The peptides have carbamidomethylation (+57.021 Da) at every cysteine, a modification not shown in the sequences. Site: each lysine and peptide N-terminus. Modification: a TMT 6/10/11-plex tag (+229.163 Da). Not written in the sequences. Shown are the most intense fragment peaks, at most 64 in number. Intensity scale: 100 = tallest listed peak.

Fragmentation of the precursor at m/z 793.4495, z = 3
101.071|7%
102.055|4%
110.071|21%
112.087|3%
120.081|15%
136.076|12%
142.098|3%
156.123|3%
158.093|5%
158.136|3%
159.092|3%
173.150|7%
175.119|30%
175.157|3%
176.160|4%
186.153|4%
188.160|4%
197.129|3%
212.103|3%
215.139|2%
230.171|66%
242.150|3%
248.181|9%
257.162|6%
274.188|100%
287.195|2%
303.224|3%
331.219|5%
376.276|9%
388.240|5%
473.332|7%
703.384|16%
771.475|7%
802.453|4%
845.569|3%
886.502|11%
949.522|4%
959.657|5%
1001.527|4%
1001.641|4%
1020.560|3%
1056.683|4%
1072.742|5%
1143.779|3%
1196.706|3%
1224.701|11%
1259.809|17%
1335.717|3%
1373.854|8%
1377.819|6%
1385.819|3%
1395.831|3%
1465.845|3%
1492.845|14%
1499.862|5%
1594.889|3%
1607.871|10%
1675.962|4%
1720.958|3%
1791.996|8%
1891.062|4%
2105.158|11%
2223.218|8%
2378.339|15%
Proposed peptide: TGISDVFAKN[+0.9840]DLAVVDVR
ID confidence: confident
PTMs: deamidation on N10
Monoisotopic mass: 2377.3259 Da
Cleavages seen: 14 of 17
Source protein: Nucleolin (NCL, P19338)
Precursor neutral mass: 2377.327 Da
Residues the ladder does not order: I3-D5, V15-D16
Peak labels: 175.119 y1; 274.188 y2; 771.475 y7; 886.502 y8; 1001.527 y9; 1675.962 y13; 331.219 b1; 388.240 b2; 703.384 b5; 802.453 b6; 949.522 b7; 1020.560 b8; 1377.819 b9; 1492.845 b10; 1607.871 b11; 1720.958 b12; 1791.996 b13; 1891.062 b14; 2105.158 b16; 158.093 y1-NH3; 257.162 y2-NH3; 303.224 a1; 473.332 a3; 2378.339 precursor; 112.087 Imm-R-NH3; 120.081 Imm-F; 230.171 tag ion

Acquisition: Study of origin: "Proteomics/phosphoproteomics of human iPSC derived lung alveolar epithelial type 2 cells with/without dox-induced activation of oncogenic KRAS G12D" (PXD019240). The sample was sourced from Homo sapiens. Sample conditions: strain: iPSC line with NKX2-1 GFP and SFTPC tdTomato reporters; material: iPSC-derived alveolar epithelial type 2 cells; genotype: doxycycline-inducible KRAS G12D in AAVS1; extract: whole proteome; tmt mix: doxycycline vs vehicle. The peptides result from digestion with trypsin. These spectra were measured on Q Exactive HF-X. These are deconvoluted peaks, so an ion of higher charge, the precursor included, can appear at its 1+ m/z.